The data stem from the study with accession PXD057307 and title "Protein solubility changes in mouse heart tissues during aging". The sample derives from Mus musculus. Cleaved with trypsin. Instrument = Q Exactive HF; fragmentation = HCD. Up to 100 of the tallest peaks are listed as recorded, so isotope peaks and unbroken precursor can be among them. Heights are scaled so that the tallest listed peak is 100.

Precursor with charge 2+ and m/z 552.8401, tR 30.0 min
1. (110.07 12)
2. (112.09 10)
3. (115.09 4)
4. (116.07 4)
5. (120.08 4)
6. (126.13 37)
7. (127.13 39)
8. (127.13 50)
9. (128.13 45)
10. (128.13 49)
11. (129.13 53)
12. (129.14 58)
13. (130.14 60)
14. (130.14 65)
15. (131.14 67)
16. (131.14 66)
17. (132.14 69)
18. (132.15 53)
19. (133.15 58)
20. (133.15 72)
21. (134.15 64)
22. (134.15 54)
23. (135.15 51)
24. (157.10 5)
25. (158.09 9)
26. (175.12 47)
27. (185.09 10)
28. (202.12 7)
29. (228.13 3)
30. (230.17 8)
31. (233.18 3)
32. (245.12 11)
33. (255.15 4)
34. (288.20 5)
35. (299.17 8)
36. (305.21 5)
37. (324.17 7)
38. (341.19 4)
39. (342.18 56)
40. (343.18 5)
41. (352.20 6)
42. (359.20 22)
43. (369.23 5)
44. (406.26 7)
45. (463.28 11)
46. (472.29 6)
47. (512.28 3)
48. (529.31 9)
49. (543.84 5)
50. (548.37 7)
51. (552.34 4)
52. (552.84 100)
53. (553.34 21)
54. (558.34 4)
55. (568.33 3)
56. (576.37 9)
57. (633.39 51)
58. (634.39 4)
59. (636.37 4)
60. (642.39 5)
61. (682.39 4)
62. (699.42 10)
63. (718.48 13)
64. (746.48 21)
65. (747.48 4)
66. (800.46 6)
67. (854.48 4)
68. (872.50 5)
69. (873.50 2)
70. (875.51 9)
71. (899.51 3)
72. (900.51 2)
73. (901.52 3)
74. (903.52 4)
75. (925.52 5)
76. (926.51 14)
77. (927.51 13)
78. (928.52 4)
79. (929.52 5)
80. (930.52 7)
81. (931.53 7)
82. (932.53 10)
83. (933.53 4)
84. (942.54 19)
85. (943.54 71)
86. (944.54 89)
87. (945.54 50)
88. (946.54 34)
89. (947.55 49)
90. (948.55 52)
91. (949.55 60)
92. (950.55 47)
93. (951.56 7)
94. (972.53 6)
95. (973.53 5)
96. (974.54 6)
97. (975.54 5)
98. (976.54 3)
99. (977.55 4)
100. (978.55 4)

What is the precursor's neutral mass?
1103.666 Da, i.e. (m/z − 1.00728) × 2.

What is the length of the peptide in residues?
8 residues.

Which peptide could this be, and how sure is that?
[+304.2071]-TGIGLPSR, probability 0.99

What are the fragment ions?
175.12 is y1 | 359.20 is y3 | 472.29 is y4 | 529.31 is y5 | 642.39 is y6 | 699.42 is y7 | 406.26 is b1 | 463.28 is b2 | 576.37 is b3 | 633.39 is b4 | 746.48 is b5 | 158.09 is y1-NH3 | 245.12 is y2-NH3 | 341.19 is y3-H2O | 342.18 is y3-NH3 | 228.13 is y4-NH3^2 | 512.28 is y5-NH3 | 682.39 is y7-NH3 | 548.37 is a3 | 718.48 is a5 | 543.84 is p-H2O^2 | 552.84 is p^2 | 112.09 is Imm-R-NH3 | 305.21 is intact tag | 126.13 is reporter ion | 127.13 is reporter ion | 127.13 is reporter ion | 128.13 is reporter ion | 128.13 is reporter ion | 129.13 is reporter ion | 129.14 is reporter ion | 130.14 is reporter ion | 130.14 is reporter ion | 131.14 is reporter ion | 131.14 is reporter ion | 132.14 is reporter ion | 132.15 is reporter ion | 133.15 is reporter ion | 133.15 is reporter ion | 134.15 is reporter ion | 134.15 is reporter ion | 135.15 is reporter ion | 343.18 is y3-NH3 isotope | 553.34 is p^2 isotope | 634.39 is b4 isotope | 747.48 is b5 isotope